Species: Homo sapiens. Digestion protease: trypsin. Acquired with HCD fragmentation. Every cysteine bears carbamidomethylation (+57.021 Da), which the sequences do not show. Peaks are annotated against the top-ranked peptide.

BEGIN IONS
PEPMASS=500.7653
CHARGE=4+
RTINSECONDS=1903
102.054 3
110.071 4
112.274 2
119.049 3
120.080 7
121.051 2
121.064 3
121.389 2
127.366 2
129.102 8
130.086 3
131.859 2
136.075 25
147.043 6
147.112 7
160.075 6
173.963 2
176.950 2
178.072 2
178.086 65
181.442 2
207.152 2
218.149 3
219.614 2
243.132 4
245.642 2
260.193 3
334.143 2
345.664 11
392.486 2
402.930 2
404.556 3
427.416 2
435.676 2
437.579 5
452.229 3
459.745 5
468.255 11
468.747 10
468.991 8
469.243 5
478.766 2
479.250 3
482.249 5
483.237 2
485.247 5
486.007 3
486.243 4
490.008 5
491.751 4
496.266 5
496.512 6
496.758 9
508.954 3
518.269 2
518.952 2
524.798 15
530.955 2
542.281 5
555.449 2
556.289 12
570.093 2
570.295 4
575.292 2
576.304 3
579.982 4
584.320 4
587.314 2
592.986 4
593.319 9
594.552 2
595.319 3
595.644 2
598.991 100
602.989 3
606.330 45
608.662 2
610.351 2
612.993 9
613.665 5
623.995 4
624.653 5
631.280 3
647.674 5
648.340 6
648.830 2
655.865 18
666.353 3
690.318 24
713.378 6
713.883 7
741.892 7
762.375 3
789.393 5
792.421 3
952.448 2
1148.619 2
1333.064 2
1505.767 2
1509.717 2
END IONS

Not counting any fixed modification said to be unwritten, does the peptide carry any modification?
Yes. What should be reported: acetylation on the N-terminus.

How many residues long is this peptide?
The peptide is 16 residues long.

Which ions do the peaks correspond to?
147.112 [y1], 468.255 [y7++], 524.798 [y8++], 606.330 [y9++], 404.556 [y9+++], 655.865 [y10++], 437.579 [y10+++], 713.378 [y11++], 741.892 [y12++], 579.982 [y14+++], 598.991 [y15+++], 518.269 [b4], 575.292 [b5], 690.318 [b6], 345.664 [b6++], 789.393 [b7], 952.448 [b8], 129.102 [y1-H2O], 130.086 [y1-NH3], 459.745 [y7-NH3++], 178.086 [a1], 496.266 [p-H2O++++], 496.512 [p-NH3++++], 136.075 [Y immonium], 713.883 [y11++ iso1]

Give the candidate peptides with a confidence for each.
(+42.01)-YGRVGDVYIPRDRYTK
Chance of being right: 0.99

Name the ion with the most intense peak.
m/z 598.991 is labelled y15+++, which refers to the last 15 residues (GRVGDVYIPRDRYTK), charge 3+.

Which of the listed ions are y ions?
y1, y7, y8, y9, y10, y11, y12, y14 and y15.